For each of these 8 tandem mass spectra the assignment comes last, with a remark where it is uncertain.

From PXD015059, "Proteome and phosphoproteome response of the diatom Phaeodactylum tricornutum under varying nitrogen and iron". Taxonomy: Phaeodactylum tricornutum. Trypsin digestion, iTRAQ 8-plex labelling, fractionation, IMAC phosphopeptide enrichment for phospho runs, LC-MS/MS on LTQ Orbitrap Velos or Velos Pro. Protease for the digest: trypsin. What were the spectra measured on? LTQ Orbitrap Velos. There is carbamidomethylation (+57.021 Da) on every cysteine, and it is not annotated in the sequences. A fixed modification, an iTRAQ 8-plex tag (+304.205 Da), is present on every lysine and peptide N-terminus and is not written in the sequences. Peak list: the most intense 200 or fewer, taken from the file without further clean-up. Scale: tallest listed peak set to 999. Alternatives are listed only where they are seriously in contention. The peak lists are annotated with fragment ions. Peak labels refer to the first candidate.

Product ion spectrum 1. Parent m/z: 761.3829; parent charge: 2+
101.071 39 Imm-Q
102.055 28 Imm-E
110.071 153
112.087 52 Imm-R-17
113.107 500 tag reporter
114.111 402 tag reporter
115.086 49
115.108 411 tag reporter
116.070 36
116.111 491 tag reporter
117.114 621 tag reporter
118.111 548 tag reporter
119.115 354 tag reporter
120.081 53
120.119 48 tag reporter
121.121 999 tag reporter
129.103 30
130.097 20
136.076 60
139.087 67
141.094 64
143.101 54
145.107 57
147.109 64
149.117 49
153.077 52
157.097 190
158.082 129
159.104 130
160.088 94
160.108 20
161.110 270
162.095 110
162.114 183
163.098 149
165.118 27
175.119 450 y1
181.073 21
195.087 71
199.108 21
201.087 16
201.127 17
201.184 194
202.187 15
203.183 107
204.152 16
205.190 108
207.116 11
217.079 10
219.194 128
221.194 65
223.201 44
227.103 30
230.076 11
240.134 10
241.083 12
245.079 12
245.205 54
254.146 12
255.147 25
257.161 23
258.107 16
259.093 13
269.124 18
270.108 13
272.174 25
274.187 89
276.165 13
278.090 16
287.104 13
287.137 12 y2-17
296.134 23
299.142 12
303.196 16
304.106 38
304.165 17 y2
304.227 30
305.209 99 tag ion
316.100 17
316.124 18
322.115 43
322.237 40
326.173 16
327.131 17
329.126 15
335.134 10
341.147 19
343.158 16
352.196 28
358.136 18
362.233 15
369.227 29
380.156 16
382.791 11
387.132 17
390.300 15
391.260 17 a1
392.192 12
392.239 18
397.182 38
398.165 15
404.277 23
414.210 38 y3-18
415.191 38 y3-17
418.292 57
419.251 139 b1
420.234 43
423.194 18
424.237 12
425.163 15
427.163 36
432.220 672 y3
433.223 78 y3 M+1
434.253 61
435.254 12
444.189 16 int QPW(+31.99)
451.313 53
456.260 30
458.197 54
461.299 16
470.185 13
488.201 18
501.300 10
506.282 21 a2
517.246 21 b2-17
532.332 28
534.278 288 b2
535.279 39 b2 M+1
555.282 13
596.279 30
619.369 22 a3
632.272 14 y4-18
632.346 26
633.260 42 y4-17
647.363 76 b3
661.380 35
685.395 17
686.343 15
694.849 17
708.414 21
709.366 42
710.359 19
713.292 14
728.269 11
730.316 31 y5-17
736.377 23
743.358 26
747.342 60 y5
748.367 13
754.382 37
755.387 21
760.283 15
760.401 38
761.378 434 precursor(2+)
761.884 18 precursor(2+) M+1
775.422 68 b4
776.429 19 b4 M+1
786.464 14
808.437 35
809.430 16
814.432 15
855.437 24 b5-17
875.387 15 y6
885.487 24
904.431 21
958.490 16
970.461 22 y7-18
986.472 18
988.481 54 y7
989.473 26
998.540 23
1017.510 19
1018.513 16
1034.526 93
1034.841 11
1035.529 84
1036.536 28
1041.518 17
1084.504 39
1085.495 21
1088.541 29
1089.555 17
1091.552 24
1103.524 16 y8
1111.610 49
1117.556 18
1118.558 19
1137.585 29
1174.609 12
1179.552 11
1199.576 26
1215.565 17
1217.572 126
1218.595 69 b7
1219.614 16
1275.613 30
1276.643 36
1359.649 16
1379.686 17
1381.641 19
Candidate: NDIQPW(+31.99)QER
Confidence: 90%
Alternative assignments: none
Mods: dioxidation on W6
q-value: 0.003
Source protein: Photosystem II CP43 reaction center protein (psbC, A0A6B9XQU0)
Position in protein: 380-388

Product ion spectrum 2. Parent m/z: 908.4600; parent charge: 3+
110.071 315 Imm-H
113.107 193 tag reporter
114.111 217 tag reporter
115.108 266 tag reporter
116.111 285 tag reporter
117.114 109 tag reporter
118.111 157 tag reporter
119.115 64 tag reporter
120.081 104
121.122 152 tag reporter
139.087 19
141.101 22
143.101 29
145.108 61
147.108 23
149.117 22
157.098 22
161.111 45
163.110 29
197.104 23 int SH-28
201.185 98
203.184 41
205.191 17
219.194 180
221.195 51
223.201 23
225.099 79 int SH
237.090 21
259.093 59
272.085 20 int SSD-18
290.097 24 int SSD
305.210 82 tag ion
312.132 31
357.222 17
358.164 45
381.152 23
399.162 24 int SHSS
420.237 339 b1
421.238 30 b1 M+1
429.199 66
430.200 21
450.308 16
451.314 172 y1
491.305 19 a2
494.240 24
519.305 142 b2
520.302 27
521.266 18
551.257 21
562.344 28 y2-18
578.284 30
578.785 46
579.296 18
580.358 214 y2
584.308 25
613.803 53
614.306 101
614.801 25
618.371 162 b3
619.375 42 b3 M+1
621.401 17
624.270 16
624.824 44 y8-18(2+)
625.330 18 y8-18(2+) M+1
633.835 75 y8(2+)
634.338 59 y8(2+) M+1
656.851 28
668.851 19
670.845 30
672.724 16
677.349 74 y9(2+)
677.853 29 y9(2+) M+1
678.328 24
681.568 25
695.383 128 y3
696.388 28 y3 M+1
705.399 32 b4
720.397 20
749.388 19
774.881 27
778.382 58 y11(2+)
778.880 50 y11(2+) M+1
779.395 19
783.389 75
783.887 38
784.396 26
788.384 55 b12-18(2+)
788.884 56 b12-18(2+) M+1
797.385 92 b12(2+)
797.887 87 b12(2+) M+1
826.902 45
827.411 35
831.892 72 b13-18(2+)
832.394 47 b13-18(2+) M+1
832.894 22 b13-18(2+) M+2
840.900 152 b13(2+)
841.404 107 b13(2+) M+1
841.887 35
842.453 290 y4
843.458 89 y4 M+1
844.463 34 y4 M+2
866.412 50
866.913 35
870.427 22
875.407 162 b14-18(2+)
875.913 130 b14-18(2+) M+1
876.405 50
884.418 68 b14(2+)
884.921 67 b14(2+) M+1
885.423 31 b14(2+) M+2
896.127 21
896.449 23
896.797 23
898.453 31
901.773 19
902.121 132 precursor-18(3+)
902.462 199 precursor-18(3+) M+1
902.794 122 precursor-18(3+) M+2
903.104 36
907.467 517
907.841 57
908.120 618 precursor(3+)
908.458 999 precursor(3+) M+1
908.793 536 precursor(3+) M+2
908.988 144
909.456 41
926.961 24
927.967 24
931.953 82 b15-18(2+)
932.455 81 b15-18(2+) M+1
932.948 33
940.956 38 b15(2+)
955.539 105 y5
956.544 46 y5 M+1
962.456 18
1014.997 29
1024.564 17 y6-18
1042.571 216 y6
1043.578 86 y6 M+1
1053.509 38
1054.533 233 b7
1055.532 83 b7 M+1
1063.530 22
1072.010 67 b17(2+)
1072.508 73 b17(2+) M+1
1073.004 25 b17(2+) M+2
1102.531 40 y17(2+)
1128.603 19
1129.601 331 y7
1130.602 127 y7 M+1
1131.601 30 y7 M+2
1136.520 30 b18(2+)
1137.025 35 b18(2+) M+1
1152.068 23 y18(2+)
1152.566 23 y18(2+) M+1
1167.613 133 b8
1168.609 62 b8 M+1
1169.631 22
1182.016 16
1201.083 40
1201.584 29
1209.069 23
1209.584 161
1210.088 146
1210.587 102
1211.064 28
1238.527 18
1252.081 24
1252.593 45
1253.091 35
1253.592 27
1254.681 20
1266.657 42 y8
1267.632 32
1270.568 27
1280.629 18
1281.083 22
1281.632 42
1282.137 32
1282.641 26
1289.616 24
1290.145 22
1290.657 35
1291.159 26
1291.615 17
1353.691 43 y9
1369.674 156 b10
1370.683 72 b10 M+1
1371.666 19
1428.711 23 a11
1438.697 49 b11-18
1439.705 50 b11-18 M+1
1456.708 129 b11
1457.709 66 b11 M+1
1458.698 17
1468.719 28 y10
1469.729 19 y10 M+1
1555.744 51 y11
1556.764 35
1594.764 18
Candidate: DVVSSDFISDSHSSIFDEK via the M+1 peak
Confidence: 99%
Alternative assignments: none
Mods: only the fixed ones
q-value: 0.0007

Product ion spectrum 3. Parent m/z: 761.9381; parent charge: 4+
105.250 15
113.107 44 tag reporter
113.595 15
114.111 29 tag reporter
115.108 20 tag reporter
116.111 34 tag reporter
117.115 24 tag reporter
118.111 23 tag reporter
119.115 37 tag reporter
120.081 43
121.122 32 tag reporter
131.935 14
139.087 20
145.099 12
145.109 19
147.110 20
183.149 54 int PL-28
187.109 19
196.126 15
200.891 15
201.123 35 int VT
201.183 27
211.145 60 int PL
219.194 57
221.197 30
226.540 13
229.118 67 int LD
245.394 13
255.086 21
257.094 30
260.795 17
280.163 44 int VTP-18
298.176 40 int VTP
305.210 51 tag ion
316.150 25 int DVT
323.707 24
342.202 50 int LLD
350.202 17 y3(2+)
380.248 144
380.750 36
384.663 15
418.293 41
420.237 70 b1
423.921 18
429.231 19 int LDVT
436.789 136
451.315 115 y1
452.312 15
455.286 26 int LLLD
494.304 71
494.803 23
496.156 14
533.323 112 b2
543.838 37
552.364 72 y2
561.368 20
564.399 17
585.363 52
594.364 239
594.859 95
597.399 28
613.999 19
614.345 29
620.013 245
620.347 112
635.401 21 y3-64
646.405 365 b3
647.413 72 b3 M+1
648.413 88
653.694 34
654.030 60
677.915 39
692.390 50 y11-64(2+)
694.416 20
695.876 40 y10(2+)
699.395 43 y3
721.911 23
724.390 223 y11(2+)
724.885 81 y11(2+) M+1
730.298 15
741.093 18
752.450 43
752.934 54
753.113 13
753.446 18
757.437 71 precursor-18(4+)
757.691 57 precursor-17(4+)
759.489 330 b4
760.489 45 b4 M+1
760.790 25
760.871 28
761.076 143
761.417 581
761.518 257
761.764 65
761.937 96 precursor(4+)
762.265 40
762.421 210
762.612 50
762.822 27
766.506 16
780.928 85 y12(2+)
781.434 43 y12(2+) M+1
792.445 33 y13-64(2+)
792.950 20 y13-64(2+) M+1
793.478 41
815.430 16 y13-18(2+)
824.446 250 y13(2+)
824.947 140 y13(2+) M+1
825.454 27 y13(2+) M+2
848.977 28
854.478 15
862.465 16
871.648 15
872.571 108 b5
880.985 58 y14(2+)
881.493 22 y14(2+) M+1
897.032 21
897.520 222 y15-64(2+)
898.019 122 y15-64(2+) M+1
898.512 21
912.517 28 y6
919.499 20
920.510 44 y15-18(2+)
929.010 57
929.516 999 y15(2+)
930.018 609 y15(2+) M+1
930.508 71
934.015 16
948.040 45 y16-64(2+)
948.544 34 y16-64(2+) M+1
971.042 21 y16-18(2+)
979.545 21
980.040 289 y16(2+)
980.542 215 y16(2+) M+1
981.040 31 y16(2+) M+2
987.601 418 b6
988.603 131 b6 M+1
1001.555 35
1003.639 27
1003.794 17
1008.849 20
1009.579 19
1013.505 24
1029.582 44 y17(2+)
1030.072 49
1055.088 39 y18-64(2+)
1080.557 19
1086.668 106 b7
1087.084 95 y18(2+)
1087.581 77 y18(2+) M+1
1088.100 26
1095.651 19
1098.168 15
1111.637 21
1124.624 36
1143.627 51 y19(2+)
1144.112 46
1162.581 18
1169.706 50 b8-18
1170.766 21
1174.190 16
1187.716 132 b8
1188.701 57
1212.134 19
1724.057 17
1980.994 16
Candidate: DILLLDVTPLSLGIETLGGVM(+15.99)TK with a sodium ion in place of a proton (+21.982 Da); the site is not settled
Confidence: 90%
Alternative assignments: none
Source protein: Molecular chaperone DnaK (PTTT1_LOCUS3338, A0A8J9T522)
Position in protein: 67-89

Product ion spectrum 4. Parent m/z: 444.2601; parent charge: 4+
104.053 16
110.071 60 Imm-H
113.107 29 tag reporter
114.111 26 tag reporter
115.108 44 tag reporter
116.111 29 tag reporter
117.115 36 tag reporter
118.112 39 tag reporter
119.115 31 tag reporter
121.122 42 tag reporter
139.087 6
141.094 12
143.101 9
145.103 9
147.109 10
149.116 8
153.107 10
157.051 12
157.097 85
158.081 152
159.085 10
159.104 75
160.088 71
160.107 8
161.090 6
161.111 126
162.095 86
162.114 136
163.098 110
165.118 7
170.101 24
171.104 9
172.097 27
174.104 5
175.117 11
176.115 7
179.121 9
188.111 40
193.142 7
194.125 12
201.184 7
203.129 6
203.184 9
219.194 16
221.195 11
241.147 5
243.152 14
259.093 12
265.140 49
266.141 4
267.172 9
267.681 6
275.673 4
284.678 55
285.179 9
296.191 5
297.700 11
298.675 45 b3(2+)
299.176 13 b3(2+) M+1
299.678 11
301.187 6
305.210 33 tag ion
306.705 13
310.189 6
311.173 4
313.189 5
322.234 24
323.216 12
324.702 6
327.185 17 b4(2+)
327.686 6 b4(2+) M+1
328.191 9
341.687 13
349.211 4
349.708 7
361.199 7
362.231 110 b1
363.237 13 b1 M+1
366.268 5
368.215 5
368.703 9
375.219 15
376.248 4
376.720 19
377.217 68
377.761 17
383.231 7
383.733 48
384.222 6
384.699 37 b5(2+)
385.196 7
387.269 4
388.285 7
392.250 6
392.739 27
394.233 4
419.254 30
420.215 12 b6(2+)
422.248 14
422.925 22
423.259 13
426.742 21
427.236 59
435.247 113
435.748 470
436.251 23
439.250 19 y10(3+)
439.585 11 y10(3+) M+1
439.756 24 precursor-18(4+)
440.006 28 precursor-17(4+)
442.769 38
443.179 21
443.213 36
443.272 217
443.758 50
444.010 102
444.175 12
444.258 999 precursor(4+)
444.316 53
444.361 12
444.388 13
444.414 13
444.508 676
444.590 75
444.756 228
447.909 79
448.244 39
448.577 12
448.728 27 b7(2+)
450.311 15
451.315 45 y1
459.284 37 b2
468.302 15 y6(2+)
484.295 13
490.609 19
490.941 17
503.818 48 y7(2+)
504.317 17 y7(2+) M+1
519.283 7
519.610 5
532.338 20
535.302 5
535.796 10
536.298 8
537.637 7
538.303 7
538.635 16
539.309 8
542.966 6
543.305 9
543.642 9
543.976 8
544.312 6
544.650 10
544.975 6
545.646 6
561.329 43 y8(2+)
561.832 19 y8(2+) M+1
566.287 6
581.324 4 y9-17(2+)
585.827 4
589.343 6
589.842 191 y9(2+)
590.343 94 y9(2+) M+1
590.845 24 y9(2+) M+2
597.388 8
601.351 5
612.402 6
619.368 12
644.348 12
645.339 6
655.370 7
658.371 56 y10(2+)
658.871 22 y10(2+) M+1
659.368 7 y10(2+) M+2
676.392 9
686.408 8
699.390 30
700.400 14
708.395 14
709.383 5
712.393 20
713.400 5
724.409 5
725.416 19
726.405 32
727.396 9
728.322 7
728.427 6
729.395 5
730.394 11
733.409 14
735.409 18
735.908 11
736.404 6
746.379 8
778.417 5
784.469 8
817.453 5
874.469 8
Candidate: GPHGDAGLTGRK
Confidence: 99%
Alternative assignments: none
Mods: only the fixed ones
Source protein: S-adenosylmethionine synthase (PHATRDRAFT_bd913, B7S466)
Position in protein: 241-252

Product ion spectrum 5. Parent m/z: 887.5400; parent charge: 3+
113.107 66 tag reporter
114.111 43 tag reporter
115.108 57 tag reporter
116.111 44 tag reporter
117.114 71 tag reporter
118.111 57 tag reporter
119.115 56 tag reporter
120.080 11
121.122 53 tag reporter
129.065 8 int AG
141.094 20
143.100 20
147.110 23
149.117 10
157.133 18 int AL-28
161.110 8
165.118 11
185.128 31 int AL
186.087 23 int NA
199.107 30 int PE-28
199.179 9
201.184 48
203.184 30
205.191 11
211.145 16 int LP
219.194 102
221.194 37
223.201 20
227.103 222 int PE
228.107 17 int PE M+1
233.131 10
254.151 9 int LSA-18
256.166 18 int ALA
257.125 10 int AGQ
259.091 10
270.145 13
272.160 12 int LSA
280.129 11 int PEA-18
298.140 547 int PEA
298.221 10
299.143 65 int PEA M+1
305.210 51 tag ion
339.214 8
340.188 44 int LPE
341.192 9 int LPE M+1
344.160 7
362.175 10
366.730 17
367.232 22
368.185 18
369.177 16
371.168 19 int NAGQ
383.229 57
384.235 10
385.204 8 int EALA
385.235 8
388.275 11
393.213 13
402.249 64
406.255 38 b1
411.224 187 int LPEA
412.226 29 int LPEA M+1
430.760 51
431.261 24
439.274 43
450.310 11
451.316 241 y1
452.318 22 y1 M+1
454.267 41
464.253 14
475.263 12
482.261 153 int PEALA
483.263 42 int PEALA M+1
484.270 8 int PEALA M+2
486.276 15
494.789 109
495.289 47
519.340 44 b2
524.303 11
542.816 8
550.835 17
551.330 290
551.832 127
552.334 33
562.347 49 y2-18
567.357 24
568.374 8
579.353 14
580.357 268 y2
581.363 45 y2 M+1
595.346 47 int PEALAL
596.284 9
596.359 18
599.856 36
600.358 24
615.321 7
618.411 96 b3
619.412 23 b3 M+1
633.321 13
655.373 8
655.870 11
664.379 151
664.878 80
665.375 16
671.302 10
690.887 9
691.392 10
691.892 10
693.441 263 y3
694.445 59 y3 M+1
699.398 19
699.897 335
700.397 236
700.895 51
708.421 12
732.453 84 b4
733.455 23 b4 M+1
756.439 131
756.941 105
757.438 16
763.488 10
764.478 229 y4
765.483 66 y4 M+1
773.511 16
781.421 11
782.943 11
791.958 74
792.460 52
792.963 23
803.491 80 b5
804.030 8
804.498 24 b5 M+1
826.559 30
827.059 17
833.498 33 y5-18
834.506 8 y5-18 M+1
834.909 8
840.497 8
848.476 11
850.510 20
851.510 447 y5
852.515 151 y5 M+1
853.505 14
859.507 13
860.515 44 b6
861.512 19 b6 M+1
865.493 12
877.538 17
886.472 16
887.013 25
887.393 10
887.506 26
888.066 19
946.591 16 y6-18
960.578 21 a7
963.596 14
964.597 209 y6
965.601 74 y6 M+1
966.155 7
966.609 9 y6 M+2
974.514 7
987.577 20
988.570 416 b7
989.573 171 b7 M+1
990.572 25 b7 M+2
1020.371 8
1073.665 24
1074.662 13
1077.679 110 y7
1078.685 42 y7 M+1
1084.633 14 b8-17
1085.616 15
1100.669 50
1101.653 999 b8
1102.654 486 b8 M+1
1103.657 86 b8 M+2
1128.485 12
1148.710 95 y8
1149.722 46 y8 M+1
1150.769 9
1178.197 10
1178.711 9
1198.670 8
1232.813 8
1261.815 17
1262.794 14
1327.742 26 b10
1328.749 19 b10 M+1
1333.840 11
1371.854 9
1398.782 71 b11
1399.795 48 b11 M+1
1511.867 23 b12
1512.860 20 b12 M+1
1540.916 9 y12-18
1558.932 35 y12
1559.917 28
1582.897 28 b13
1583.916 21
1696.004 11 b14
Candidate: TLVNAGQLPEALALLSALEK via the M+1 peak
Confidence: 99%
Alternative assignments: none
Mods: only the fixed ones
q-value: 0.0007
Source protein: PSMD12/CSN4-like N-terminal domain-containing protein (PTTT1_LOCUS3990, A0A8J9SVG0)
Position in protein: 34-53

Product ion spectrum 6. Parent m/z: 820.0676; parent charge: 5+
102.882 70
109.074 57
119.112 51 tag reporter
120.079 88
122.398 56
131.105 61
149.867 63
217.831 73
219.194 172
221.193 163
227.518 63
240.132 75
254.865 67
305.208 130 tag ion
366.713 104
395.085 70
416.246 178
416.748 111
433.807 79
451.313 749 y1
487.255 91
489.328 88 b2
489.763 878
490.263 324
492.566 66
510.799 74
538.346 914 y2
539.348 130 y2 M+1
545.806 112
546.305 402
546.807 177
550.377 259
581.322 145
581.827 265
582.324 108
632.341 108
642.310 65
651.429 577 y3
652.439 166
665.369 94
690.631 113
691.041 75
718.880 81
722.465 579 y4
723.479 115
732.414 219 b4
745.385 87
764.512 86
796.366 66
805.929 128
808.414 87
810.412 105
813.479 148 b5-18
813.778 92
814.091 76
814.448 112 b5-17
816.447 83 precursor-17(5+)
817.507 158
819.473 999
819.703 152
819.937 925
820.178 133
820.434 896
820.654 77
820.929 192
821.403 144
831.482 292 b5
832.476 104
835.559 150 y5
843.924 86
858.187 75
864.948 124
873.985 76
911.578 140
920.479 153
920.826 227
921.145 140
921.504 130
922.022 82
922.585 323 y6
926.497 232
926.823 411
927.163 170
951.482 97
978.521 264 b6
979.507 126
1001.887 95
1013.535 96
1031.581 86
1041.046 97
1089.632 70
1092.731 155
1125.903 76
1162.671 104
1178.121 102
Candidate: AIDQVM(+15.99)LATDGSPNKANLGANAILGISLAISK via the M+1 peak
Confidence: 30%
Alternative assignments: AIDQVM(+15.99)LATDGSPNKAN(+0.98)LGANAILGISLAISK, probability 20%; AIDQVM(+15.99)LATDGSPNKANLGAN(+0.98)AILGISLAISK, probability 20%; AIDQVM(+15.99)LATDGSPN(+0.98)KANLGANAILGISLAISK, probability 15%
The 1 Da shift has two readings: isotope or deamidation.

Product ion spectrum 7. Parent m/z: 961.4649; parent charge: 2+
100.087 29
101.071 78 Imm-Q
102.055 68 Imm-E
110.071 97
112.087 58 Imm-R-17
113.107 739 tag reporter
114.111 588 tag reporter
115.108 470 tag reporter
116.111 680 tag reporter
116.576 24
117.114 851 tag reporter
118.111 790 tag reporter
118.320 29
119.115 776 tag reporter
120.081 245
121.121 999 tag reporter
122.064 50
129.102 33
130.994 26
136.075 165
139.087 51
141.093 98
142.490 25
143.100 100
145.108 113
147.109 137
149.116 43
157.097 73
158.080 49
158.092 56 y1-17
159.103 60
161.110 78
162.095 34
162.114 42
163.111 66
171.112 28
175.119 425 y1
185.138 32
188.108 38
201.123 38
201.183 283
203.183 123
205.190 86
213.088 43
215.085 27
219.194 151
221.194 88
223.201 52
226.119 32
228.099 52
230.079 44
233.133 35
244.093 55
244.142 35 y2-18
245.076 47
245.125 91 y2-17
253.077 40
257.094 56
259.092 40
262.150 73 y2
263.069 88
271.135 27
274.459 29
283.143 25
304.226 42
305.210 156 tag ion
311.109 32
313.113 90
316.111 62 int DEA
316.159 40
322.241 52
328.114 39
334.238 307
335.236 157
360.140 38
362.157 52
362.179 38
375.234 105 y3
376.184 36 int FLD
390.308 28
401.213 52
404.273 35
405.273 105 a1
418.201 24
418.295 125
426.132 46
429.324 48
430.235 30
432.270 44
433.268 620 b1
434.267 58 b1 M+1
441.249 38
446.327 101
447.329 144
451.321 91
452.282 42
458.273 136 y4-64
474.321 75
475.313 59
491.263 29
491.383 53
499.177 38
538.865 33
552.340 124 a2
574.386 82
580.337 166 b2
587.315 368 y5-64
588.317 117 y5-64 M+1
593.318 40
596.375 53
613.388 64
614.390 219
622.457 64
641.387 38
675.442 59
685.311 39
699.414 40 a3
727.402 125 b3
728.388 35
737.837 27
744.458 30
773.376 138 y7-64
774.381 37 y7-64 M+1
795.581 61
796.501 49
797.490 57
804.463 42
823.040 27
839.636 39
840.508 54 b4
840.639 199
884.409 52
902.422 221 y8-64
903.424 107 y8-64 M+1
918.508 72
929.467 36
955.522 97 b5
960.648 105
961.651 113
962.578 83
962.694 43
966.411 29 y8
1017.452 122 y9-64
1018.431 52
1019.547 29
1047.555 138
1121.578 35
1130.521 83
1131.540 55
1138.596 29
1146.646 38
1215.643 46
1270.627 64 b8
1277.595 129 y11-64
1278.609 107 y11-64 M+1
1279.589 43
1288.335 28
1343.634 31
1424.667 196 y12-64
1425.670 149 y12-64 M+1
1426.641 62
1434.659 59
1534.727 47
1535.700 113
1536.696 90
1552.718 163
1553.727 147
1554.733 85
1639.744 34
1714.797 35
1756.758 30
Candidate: QFFLDEADEM(+15.99)LSR via the M+1 peak
Confidence: 99%
Alternative assignments: none
Mods: oxidation on M10
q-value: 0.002
Source protein: RNA helicase (PTTT1_LOCUS44432, A0A8J9X627)
Position in protein: 97-109

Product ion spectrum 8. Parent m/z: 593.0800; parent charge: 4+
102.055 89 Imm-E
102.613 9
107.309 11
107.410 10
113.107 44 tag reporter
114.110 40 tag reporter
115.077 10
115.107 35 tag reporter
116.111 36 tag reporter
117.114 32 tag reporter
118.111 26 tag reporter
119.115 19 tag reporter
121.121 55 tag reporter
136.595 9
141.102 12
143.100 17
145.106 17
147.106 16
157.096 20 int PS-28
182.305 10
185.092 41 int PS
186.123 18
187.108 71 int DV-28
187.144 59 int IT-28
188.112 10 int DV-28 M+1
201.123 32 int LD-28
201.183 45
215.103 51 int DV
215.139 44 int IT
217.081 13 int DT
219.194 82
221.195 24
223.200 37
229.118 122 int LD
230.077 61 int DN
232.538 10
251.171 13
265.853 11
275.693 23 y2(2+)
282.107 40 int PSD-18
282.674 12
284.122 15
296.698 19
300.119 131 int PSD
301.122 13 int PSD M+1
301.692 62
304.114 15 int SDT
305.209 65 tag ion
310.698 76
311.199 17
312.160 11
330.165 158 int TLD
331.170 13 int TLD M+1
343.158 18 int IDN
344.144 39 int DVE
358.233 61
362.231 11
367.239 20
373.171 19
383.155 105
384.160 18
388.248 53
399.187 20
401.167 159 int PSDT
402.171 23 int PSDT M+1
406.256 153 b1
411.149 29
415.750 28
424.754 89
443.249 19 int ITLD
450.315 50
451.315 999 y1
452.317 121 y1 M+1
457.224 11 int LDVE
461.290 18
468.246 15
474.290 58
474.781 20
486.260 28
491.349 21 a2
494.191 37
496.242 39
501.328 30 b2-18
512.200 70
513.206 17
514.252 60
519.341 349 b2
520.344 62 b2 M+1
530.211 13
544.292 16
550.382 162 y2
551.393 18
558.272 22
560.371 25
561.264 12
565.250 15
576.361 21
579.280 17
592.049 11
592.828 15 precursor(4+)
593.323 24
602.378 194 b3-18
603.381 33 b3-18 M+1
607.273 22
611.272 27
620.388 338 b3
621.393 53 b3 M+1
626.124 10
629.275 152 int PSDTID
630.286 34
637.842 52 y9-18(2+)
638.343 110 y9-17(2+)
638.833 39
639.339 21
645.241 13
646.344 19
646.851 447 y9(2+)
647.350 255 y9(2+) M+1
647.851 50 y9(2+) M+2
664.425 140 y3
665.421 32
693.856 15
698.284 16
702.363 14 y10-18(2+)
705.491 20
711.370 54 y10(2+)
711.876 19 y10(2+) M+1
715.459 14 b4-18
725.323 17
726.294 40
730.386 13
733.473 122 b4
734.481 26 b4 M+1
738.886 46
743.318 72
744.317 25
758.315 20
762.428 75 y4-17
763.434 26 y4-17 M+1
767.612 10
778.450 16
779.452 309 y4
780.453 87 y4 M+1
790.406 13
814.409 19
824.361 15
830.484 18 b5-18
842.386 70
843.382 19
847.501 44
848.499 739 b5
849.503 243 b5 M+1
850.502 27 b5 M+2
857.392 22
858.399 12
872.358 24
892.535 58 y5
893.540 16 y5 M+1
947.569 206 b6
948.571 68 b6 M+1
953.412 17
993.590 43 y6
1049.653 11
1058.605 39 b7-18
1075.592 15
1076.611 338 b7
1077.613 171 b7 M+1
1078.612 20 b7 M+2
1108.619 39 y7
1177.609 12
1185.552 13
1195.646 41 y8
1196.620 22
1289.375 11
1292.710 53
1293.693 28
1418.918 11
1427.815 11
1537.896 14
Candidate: TITLDVEPSDTIDNVK via the M+1 peak
Confidence: 99%
Alternative assignments: none
Mods: only the fixed ones
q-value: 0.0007